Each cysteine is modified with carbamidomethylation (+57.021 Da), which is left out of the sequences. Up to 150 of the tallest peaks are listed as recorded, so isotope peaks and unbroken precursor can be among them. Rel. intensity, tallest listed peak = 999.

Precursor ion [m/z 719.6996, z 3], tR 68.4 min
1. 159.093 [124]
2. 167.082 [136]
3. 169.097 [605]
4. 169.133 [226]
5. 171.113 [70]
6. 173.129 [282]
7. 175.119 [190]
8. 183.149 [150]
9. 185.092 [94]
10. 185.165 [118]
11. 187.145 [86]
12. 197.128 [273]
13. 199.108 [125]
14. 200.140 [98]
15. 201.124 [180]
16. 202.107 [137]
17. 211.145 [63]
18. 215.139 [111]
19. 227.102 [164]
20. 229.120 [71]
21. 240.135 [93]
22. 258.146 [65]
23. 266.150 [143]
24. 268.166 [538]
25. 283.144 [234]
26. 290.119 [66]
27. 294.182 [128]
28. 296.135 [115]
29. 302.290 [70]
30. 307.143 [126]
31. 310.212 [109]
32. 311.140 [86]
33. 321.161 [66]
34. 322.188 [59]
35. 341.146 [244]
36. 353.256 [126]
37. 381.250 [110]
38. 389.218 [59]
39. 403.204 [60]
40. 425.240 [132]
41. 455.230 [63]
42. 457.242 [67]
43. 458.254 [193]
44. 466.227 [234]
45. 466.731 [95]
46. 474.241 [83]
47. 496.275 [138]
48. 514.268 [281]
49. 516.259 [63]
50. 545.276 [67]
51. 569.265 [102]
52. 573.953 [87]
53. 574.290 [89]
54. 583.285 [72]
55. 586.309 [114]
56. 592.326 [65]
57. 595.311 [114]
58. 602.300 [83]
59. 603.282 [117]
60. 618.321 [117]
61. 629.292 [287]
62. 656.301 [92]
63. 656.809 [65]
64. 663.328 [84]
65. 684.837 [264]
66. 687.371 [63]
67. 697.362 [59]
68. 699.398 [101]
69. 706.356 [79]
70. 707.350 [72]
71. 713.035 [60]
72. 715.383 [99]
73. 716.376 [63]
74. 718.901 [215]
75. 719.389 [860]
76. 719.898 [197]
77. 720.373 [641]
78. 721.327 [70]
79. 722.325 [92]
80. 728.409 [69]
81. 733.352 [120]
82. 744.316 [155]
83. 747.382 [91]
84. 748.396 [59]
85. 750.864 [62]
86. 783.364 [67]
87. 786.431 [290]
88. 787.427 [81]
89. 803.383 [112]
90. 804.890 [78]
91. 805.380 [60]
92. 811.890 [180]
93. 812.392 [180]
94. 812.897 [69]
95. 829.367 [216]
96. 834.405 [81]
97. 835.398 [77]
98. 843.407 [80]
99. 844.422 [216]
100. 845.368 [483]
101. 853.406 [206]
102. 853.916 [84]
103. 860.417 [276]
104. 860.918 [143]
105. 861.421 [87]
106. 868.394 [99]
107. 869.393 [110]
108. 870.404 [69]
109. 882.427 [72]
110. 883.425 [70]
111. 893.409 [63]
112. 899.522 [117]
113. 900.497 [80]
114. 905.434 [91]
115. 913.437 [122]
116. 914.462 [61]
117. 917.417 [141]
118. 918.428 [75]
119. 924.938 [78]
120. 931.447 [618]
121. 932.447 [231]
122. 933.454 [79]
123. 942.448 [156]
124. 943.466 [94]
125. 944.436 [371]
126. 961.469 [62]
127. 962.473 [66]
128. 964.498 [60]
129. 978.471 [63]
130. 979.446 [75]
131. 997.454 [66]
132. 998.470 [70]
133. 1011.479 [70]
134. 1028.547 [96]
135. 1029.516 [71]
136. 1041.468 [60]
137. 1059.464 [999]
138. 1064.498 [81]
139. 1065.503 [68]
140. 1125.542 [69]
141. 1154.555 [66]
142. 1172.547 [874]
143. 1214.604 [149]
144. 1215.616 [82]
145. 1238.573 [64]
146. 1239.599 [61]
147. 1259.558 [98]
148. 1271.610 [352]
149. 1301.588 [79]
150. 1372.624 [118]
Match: AAM[Oxidation]LAAGLEVPSVPTDGATAGGGK (90%)
Formula: C91H153N25O33S; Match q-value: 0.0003; Protein match: Eukaryotic translation initiation factor 5B (EIF5B, D8LKY1); Location: 240-263; Residues the ladder does not order: A1-M3, P11-V13, G17-T19, A20-K24
Fragment ions: 389.218: y5 | 618.321: y8 +GAT | 733.352: y9 +D | 834.405: y10 +T | 931.447: y11 +P | 466.227: y11^2 | 1214.604: y14 +PSV | 290.119: b3 +AAM[Oxidation] | 403.204: b4 +L | 474.241: b5 +A | 545.276: b6 +A | 602.300: b7 +G | 715.383: b8 +L | 844.422: b9 +E | 913.437: y11-H2O | 697.362: b8-H2O | 466.731: y11^2 M+1 | 932.447: y11 M+1 | 933.454: y11 M+2 | 1215.616: y14 M+1

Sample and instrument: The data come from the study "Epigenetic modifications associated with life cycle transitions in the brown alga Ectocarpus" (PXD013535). The analysed material came from Ectocarpus siliculosus. Sample details: strain: Ec32; material: histones from isolated nuclei; extract: acid-extracted histones, SDS-PAGE gel band, protease digest. Proteins were cut into peptides with trypsin. Mass spectrometer Q Exactive HF-X, fragmentation HCD.